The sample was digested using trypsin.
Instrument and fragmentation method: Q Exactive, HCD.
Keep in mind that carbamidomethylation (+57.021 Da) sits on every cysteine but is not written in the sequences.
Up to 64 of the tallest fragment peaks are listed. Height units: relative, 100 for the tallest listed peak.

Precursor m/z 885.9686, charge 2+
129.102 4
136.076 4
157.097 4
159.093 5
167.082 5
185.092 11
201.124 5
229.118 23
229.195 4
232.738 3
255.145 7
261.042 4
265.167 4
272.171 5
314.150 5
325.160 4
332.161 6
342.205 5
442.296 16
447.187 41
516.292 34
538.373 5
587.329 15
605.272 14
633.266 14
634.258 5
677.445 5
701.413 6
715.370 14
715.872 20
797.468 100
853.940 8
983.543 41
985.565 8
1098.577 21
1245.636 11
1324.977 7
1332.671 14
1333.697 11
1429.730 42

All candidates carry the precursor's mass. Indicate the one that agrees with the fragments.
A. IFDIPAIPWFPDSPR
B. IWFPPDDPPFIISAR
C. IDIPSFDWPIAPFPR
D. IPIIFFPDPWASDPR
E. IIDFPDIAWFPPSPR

C, sequence IDIPSFDWPIAPFPR. Compare the matched b and y ions: 1 for A, 0 for B, 12 for C, 1 for D and 4 for E.

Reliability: very high
Peak annotations: 157.097 [int PS-CO] | 159.093 [imm(W)] | 167.082 [int PS-H2O] | 185.092 [int PS] | 201.124 [a2] | 229.118 [b2] | 255.145 [y2-NH3] | 272.171 [y2] | 314.150 [int PSF-H2O] | 332.161 [int PSF] | 342.205 [b3] | 447.187 [int PSFD] | 516.292 [y4] | 587.329 [y5] | 633.266 [int PSFDW] | 715.370 [y12²⁺] | 715.872 [y12²⁺ 13C] | 797.468 [y7] | 983.543 [y8] | 1098.577 [y9] | 1245.636 [y10] | 1332.671 [y11] | 1429.730 [y12]